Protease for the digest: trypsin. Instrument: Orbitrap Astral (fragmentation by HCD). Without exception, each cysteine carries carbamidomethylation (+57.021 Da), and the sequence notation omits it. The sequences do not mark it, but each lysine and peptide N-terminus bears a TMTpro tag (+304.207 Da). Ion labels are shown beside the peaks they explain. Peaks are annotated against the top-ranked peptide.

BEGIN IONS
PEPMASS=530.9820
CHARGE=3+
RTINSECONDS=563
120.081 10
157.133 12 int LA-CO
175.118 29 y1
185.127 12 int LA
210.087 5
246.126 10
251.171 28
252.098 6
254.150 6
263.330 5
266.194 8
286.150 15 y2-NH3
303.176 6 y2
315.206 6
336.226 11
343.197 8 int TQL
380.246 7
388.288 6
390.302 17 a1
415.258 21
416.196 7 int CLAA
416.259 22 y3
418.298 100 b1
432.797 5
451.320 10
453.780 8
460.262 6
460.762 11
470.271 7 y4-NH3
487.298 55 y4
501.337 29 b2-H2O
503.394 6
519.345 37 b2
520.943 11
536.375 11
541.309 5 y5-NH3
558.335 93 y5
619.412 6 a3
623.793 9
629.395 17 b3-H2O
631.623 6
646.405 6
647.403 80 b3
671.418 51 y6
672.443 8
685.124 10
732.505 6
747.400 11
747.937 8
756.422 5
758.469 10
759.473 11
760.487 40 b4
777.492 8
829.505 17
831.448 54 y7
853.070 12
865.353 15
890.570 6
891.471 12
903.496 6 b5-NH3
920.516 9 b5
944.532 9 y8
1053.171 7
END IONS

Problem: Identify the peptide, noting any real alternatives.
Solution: ITQLCLAAIQR
ID confidence: secure, 99%

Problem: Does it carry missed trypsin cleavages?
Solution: Missed sites: 0.

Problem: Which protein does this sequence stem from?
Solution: Protein MON2 homolog (MON2, Q7Z3U7), residues 82 to 92.

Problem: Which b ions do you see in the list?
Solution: b1, b2, b3, b4 and b5.